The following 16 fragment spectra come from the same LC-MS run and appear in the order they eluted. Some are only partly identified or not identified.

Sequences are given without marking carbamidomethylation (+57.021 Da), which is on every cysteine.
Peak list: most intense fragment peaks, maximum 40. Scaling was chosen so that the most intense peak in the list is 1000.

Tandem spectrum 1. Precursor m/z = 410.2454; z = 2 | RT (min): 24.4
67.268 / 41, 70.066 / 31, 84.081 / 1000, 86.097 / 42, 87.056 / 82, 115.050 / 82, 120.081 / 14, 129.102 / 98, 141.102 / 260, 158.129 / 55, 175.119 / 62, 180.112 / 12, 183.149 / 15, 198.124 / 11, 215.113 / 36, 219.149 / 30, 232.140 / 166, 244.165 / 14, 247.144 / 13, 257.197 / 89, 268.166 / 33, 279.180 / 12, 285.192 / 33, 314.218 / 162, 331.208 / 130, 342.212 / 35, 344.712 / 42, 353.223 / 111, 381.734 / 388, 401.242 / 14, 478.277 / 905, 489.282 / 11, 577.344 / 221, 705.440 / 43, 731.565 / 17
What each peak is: none made
Assignment: no peptide assigned

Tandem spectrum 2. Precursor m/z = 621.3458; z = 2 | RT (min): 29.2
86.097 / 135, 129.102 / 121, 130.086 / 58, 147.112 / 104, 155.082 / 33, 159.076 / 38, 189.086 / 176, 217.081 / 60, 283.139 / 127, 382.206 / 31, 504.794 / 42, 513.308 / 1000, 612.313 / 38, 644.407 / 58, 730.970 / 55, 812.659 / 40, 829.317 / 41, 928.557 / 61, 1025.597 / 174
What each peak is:
y1 +K 147.112
y5 644.407
y8 +GQV 928.557
y9²⁺ +P 513.308
b2 +SE 217.081
y1-H2O 129.102
y1-NH3 130.086
y9-NH3²⁺ 504.794
a2 189.086
int. PG 155.082
int. PGQ 283.139
int. PGQV 382.206
immonium L/I 86.097
Assignment: SEPGQVK(+114.04)AAIK
Confidence in the match: probable
Modified residues: a diglycine remnant of ubiquitin on K7
Calculated monoisotopic mass: 1240.6775 Da
Explained intensity: 84%

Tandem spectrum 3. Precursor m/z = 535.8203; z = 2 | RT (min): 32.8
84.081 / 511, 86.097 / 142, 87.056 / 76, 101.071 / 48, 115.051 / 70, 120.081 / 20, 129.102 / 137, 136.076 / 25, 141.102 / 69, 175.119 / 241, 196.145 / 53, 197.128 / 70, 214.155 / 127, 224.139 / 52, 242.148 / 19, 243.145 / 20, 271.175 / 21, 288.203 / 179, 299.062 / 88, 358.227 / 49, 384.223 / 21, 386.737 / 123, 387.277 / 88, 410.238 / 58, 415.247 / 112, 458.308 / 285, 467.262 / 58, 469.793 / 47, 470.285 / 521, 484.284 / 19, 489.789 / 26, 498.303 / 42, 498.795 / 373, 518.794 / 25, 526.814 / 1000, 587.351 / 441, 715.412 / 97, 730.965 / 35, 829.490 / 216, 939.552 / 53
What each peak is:
y1 +R 175.119
y2 +L 288.203
y4 +AV 458.308
y5 +E 587.351
y6 +K(+114.04) 829.490
y6²⁺ 415.247
b2 +QL 242.148
b3 +K(+114.04) 484.284
y2-NH3 271.175
b2-H2O 224.139
b3-NH3 467.262
a1 101.071
a2 214.155
parent-H2O²⁺ 526.814
immonium L/I 86.097
Assignment: QLK(+114.04)EAVLR
Confidence in the match: probable
Modified residues: a diglycine remnant of ubiquitin on K3
Calculated monoisotopic mass: 1069.6244 Da
Explained intensity: 52%
Protein's organism: Mus musculus

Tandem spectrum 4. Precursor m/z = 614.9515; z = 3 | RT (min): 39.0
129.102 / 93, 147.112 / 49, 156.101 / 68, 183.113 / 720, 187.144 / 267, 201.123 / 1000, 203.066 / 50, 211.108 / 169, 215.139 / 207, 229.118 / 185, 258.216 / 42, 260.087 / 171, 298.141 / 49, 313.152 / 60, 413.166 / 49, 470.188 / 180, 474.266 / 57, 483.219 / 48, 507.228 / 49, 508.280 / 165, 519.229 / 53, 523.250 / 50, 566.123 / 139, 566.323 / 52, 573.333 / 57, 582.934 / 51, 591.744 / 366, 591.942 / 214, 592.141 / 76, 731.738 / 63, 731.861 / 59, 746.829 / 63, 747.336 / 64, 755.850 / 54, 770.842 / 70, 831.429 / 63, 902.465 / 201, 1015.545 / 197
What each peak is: none made
Assignment: no confident match

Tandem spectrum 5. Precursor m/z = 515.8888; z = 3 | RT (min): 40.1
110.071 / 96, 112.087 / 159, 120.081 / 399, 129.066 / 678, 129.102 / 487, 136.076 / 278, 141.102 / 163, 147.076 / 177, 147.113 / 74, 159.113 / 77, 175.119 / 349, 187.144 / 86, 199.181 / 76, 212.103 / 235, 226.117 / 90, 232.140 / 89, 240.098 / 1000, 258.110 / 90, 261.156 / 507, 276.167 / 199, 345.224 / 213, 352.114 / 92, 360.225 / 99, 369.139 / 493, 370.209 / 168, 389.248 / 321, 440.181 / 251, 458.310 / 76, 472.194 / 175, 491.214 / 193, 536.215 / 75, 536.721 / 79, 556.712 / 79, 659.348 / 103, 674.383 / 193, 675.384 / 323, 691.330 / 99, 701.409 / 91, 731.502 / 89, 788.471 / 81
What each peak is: none made
Assignment: unidentified

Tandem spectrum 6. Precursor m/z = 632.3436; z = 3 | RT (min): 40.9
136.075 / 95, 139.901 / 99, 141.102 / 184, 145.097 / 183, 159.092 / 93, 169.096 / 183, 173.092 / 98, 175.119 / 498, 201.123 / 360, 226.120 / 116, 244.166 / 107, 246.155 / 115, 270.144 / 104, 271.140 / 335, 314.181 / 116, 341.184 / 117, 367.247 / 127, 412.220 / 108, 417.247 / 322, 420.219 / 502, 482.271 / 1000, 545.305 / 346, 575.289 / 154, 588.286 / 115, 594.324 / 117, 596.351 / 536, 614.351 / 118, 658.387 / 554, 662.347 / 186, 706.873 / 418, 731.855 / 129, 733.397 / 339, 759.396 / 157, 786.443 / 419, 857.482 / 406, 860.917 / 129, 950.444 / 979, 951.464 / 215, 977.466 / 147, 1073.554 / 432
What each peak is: none made
Assignment: no peptide assigned

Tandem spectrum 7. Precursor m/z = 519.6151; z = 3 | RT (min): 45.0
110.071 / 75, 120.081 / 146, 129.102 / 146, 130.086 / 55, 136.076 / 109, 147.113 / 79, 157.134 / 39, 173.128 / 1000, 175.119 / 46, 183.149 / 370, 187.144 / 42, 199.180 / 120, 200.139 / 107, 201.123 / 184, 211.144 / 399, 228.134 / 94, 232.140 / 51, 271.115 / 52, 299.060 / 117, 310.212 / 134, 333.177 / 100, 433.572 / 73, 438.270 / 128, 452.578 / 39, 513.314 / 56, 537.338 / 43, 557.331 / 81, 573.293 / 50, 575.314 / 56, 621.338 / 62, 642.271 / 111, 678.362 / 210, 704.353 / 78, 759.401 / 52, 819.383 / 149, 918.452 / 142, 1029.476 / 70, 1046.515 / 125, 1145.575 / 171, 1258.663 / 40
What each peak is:
y1 +K 147.113
y8 1145.575
y8²⁺ 573.293
y9 +I 1258.663
b2 +NI 228.134
y1-H2O 129.102
y1-NH3 130.086
a2 200.139
Assignment: NIAIQQELEK(+114.04)EK
Confidence in the match: possible

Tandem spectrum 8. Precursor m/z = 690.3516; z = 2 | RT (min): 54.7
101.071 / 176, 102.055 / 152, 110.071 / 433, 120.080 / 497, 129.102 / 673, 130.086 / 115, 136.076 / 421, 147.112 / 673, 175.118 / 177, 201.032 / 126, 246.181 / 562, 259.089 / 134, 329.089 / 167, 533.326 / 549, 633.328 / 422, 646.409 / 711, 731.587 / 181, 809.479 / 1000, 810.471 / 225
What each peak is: none made
Assignment: not identified

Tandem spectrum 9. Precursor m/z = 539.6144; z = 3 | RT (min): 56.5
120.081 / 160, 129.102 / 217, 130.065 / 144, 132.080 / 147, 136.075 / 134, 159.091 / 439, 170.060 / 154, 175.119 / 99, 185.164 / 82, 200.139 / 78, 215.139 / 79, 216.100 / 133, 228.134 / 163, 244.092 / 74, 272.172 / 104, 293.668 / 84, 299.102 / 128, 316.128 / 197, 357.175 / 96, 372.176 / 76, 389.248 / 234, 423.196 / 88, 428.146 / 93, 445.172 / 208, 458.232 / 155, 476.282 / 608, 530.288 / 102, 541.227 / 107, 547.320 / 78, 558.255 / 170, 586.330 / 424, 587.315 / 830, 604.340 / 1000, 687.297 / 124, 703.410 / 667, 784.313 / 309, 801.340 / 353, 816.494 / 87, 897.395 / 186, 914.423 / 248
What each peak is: none made
Assignment: no reliable match

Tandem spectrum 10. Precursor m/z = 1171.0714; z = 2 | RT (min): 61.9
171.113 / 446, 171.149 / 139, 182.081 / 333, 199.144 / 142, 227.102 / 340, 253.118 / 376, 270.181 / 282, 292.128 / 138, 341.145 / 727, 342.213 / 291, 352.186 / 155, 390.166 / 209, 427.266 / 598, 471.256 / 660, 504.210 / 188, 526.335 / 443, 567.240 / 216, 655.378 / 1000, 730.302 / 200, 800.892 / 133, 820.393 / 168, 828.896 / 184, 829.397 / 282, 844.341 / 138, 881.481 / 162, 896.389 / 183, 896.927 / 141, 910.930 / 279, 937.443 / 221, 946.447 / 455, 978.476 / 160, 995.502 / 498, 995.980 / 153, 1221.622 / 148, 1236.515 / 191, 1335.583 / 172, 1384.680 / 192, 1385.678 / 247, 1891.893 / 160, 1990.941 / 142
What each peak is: none made
Assignment: not identified

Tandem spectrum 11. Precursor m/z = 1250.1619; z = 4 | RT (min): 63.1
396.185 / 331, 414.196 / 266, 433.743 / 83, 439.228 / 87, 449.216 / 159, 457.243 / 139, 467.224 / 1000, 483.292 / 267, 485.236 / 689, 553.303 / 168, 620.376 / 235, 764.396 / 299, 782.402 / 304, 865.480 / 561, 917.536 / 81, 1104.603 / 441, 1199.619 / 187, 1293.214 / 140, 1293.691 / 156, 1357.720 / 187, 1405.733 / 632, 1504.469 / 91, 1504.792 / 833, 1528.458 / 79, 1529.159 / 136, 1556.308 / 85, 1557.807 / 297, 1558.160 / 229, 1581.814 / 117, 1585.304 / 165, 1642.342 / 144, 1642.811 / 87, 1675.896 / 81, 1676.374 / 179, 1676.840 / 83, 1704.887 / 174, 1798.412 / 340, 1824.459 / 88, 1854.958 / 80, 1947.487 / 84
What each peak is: none made
Assignment: unidentified

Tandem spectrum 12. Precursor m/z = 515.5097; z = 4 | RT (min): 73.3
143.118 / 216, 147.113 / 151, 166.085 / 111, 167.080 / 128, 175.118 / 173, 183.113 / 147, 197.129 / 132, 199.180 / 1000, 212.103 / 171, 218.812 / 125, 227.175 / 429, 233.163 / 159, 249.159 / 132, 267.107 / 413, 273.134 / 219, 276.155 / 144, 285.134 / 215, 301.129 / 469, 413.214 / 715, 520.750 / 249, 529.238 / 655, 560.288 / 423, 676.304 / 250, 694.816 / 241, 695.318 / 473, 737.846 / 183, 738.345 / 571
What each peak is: none made
Assignment: not identified

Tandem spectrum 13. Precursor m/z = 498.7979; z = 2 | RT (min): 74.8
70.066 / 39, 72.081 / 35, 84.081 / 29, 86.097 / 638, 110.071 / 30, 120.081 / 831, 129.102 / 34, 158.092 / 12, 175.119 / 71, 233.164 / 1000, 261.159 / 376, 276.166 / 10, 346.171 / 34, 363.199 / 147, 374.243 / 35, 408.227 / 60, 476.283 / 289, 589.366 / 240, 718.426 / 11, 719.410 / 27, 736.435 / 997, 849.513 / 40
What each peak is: none made
Assignment: unidentified

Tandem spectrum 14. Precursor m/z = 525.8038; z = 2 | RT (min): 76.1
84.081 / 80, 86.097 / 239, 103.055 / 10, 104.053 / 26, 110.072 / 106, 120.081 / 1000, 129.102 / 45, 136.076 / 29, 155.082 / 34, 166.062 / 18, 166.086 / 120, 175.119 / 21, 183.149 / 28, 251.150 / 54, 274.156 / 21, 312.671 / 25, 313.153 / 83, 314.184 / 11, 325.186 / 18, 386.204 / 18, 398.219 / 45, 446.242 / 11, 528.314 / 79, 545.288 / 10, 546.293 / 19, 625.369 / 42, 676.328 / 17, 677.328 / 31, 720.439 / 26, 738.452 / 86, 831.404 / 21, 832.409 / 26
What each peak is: none made
Assignment: no reliable match

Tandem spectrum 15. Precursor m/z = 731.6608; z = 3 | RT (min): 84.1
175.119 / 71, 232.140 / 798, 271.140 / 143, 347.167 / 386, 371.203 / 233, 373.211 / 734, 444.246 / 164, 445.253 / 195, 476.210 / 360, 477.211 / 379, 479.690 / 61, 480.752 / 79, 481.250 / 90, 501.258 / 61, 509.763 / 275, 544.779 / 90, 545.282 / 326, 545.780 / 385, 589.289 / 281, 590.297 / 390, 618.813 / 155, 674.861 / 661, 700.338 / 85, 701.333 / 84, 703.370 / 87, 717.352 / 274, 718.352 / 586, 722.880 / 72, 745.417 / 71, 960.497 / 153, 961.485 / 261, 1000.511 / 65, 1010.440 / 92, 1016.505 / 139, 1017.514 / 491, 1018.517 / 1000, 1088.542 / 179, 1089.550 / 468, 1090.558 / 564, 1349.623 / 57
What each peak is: none made
Assignment: none found

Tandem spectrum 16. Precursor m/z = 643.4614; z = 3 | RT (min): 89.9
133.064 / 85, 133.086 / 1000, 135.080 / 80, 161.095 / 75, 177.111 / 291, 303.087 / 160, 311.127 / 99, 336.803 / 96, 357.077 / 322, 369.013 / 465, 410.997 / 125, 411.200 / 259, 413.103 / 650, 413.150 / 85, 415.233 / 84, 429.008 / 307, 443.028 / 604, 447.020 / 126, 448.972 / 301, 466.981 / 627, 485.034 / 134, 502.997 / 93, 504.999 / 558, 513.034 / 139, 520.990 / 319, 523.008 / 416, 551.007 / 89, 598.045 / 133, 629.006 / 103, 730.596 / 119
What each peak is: none made
Assignment: no peptide assigned

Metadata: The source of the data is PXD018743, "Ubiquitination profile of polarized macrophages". Species sampled: Mus musculus. Conditions of this sample: material: macrophages; treatment: lipopolysaccharide; extract: K-ε-GG ubiquitin remnant peptide enrichment. Peptides were generated by digestion with trypsin. MS instrument: Q Exactive | fragmentation: HCD.